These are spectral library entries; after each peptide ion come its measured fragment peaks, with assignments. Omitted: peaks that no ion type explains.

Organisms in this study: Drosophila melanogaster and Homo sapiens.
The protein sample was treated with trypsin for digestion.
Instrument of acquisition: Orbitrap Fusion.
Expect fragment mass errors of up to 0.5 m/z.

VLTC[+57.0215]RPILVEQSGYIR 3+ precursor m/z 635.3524
136.20	12	Imm-Y
175.22	10	y1
185.25	33	a2
213.21	14	b2
468.40	9	b8-H2O(2+)
477.41	7	b8(2+)
508.34	12	y4
595.32	25	y5
596.31	11	y5 13C
630.48	8	b5
723.38	20	y6
724.35	8	y6 13C
796.05	12	y13(2+)
837.67	9	y14-H2O(2+)
840.44	10	b7
846.62	100	y14(2+)
852.36	22	y7
853.31	11	y7 13C
894.12	6	y15-H2O(2+)
951.39	9	y8
953.43	16	b8
954.43	9	b8 13C
1052.47	12	b9
1053.45	7	b9 13C
Posterior probability: 99%

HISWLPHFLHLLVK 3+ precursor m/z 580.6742
120.07	27	Imm-F
129.10	53	y1-H2O
147.09	48	y1
159.07	23	Imm-W
223.10	100	a2
246.15	41	y2
251.11	60	b2
359.17	20	y3
436.24	29	b7(2+)
503.76	38	y8(2+)
552.36	46	y9(2+)
566.27	48	b9(2+)
609.33	26	y5
634.86	91	b10(2+)
637.26	40	b5
691.30	40	b11(2+)
722.38	19	y6
745.42	48	y12(2+)
802.06	20	y13(2+)
869.41	34	y7
1103.57	39	y9
1104.49	19	y9 13C
1131.42	19	b9
Posterior probability: 99%